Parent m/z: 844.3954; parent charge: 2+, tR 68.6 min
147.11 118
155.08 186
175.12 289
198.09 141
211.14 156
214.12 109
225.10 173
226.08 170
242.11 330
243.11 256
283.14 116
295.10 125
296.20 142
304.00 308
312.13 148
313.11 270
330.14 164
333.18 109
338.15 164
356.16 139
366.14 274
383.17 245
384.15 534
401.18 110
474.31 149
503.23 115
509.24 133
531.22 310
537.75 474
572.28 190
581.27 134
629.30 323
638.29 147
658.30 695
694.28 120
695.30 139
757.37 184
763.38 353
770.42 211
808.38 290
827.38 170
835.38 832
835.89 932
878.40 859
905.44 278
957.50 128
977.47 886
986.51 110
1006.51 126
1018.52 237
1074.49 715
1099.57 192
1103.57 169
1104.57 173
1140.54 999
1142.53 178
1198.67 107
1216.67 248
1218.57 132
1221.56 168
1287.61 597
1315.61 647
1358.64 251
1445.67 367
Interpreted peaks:
175.12: y1
225.10: b2-H2O
226.08: b2-NH3
243.11: b2
312.13: b3-H2O
313.11: b3-NH3
330.14: b3
383.17: b4-H2O
384.15: b4-NH3
401.18: b4
474.31: y4
531.22: b5-NH3
694.28: b6-NH3
763.38: y6
835.38: prec-H2O²⁺
835.89: prec-NH3²⁺
878.40: y7
977.47: y8
1140.54: y9
1287.61: y10
1358.64: y11
1445.67: y12
Assignment: QNSAFYVDC(cam)ESLVR (0.99)
Modifications: carbamidomethylation on C9
Formula: C72H110N20O25S
Theoretical neutral mass: 1686.7672 Da
Cleavages seen: 9 of 13
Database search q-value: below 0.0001
Organism: Bos taurus
Measured neutral mass: 1686.776 Da

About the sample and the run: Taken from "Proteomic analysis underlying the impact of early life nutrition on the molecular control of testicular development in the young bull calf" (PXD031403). The sample was obtained from Bos taurus. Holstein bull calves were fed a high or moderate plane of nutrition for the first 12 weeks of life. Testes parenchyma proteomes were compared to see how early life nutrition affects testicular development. The sample: material: testes parenchyma. For digestion, trypsin was used. The mass spectrometer used was Q Exactive, with HCD as the fragmentation method.